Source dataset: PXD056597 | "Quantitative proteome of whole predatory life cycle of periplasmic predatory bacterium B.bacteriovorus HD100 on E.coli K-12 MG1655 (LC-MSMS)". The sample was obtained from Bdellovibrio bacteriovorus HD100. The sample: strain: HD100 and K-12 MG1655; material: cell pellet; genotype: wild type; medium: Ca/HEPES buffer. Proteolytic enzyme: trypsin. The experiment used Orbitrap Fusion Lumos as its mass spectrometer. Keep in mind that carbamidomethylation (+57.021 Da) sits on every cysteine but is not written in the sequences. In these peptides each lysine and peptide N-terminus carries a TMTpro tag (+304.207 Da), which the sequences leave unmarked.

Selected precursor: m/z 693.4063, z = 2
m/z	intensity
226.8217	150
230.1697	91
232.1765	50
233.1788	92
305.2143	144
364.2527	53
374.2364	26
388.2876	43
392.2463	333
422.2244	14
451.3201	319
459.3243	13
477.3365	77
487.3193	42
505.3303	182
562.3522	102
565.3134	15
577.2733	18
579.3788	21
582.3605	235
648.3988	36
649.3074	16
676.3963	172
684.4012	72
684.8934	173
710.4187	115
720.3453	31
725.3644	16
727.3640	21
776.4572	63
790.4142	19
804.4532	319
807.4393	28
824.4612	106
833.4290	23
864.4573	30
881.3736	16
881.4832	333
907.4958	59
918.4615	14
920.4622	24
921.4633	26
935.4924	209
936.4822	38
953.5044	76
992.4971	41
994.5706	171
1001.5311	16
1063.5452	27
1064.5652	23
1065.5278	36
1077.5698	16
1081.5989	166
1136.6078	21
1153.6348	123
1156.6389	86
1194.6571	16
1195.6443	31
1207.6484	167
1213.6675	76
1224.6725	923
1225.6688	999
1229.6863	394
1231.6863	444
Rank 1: SIGNQMK - firm, 99%
Modifications: only the fixed ones
Molecular formula: C47[13C]14H106N12[15N]4O17S
Calculated mass: 1384.7994 Da
Error: -1.0 ppm
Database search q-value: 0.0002
Taxon: Bdellovibrio bacteriovorus
Neutral mass: 1384.798 Da
Order taken from the database: none
Peak identities: {"392.2463": "b1", "881.4832": "y5", "451.3201": "y1", "804.4532": "b5", "582.3605": "y2", "935.4924": "b6", "505.3303": "b2", "684.8934": "precursor-17(2+)", "676.3963": "b4", "994.5706": "y6", "305.2143": "whole tag", "710.4187": "y3", "824.4612": "y4", "562.3522": "b3", "477.3365": "a2", "684.4012": "precursor-18(2+)", "776.4572": "a5", "907.4958": "a6", "364.2527": "a1", "487.3193": "b2-18", "648.3988": "a4", "864.4573": "y5-17", "807.4393": "y4-17", "918.4615": "b6-17"}